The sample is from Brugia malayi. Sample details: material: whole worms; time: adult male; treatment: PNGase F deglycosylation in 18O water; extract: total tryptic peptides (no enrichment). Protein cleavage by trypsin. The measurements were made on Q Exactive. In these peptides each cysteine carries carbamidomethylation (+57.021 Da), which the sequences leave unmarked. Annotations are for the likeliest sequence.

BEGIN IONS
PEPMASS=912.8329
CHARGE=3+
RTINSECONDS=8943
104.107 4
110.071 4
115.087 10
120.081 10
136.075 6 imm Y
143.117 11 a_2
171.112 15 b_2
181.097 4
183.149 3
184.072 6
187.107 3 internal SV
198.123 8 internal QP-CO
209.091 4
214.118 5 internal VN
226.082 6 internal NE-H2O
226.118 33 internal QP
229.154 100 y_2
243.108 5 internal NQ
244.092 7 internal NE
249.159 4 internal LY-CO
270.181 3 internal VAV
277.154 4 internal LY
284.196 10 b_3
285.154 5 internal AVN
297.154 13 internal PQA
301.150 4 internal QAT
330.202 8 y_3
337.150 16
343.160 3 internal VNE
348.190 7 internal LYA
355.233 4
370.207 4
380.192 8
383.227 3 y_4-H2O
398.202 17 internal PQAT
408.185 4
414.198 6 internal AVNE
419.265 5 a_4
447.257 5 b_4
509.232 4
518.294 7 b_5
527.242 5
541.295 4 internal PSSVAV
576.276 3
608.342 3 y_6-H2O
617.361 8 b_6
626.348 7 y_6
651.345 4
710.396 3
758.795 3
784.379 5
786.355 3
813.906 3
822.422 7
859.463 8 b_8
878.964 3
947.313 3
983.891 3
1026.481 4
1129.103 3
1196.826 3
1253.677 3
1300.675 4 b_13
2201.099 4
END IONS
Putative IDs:
1. AVLYAVNQPSSVAVNEILIEPQATPI | 90%
Molecular formula: C124H202N30O39 | Calculated monoisotopic mass: 2735.4745 Da | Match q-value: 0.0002 | Protein match: Fatty acid synthase (Bm2014, A0A4E9F532) | Location: 1213-1238 | Protein's organism: Brugia malayi | Neutral mass: 2735.477 Da